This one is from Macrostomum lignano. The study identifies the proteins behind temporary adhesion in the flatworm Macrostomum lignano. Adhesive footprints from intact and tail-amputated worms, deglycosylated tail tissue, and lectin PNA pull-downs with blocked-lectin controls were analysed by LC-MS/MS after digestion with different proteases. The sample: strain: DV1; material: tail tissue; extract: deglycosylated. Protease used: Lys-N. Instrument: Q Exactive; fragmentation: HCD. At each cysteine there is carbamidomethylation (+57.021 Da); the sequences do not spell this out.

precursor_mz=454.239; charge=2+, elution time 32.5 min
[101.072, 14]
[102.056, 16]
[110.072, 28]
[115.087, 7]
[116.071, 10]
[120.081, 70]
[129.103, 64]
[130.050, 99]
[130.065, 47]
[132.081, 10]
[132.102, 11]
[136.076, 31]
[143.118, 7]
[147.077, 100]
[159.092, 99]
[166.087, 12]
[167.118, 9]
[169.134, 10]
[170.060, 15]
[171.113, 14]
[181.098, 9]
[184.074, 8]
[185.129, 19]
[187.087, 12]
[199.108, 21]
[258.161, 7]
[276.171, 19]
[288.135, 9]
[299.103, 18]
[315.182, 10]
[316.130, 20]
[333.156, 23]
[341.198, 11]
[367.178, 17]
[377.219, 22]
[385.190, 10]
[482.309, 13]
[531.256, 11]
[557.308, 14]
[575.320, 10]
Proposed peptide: KFTPTWQ 0.98
Modified residues: none
Explained intensity: 62%
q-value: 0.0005
Neutral mass: 906.463 Da
Order not fixed by the main ion series: K1-F2, P4-T5
Assignments: 147.077 y1; 130.050 y1-NH3; 159.092 Imm-W; 120.081 Imm-F; 333.156 y2; 377.219 b3; 199.108 internal TP; 316.130 y2-NH3; 276.171 b2; 367.178 internal PTW-H2O; 171.113 internal TP-CO; 101.072 Imm-Q; 557.308 b5-H2O; 531.256 y4; 575.320 b5; 385.190 internal PTW; 181.098 internal TP-H2O; 288.135 internal TW; 258.161 b2-H2O